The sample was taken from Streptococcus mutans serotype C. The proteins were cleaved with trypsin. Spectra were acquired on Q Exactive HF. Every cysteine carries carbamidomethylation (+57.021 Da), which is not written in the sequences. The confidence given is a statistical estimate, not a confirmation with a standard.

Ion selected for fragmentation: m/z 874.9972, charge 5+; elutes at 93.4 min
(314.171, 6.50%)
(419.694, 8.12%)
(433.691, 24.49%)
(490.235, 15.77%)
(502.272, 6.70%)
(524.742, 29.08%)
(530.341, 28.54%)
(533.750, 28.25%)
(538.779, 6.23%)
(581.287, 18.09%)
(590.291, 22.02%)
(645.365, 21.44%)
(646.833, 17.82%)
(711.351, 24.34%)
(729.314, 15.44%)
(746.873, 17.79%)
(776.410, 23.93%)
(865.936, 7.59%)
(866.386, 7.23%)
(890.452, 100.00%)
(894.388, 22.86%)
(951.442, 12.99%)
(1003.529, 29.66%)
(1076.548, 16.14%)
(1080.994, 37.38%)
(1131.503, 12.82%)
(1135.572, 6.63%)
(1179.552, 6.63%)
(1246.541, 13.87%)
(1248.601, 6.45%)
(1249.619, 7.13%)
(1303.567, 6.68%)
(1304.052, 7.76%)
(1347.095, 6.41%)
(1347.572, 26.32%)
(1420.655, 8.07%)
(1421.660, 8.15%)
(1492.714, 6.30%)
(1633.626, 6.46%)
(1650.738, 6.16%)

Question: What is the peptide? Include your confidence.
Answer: NDKAANDHLSILEAWSDNDTPYLHDDGDNMINMDNKLR, probability 0.99

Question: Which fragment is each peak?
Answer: 530.34 is y4; 645.37 is y5; 776.41 is y6; 890.45 is y7; 1003.53 is y8; 502.27 is y8++; 1248.60 is y10; 1420.66 is y12; 1650.74 is y14; 894.39 is y15++; 1080.99 is y18++; 1131.50 is y19++; 1303.57 is y22++; 1347.10 is y23++; 729.31 is b7; 866.39 is b8; 433.69 is b8++; 490.24 is b9++; 533.75 is b10++; 1179.55 is b11; 590.29 is b11++; 646.83 is b12++; 711.35 is b13++; 1492.71 is b14; 746.87 is b14++; 524.74 is b10-H2O++; 581.29 is b11-H2O++; 314.17 is internal-LEA; 1421.66 is y12 iso1

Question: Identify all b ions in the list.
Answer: b7, b8, b9, b10, b11, b12, b13 and b14.

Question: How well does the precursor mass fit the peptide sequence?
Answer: Theoretical m/z = 874.9994, thus error = -2.5 ppm.